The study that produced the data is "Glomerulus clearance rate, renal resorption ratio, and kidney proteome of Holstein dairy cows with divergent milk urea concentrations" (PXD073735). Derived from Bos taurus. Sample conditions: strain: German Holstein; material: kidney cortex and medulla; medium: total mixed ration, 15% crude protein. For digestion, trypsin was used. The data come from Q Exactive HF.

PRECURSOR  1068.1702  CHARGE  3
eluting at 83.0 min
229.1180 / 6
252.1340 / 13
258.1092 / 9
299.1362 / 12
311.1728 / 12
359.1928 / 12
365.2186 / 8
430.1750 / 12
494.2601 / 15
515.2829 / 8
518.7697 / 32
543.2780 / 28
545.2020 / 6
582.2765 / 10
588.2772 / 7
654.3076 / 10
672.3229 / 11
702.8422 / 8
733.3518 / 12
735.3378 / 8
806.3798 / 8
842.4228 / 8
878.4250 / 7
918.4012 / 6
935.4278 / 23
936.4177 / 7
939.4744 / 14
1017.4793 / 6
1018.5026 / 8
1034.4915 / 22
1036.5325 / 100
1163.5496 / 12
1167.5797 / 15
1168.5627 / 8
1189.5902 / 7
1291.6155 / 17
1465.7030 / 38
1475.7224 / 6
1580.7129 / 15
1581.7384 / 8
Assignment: NPVNYFAEVEQLAFDPSNMPPGIEPSPDK - 0.99
PTMs: none | Molecular formula: C144H212N34O47S | Theoretical neutral mass: 3201.4965 Da | Error: -2.4 ppm | Explained intensity: 88% | Bond coverage: 18 of 28 | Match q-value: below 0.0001 | Protein match: Catalase (CAT, P00432) | Position in protein: 321-349 | Protein's organism: Bos taurus | Observed mass: 3201.489 Da | Order not shown by the fragments: N1-V3, N4-Y5, L12-A13, P16-N18, G22-I23, P25-S26, P27-K29
Ions assigned: 359.1928 = y3, 543.2780 = y5, 672.3229 = y6, 842.4228 = y8, 939.4744 = y9, 1036.5325 = y10, 518.7697 = y10^2+, 1167.5797 = y11, 1465.7030 = y14, 733.3518 = y14^2+, 1580.7129 = y15, 311.1728 = b3, 588.2772 = b5, 735.3378 = b6, 806.3798 = b7, 935.4278 = b8, 1034.4915 = b9, 1163.5496 = b10, 1291.6155 = b11, 1475.7224 = b13, 654.3076 = y6-H2O, 1018.5026 = y10-H2O, 918.4012 = b8-NH3, 1017.4793 = b9-NH3, 229.1180 = EV internal, 252.1340 = PPG internal, 258.1092 = EQ internal, 299.1362 = PSN internal, 365.2186 = PPGI internal, 430.1750 = PSNM internal, 494.2601 = PPGIE internal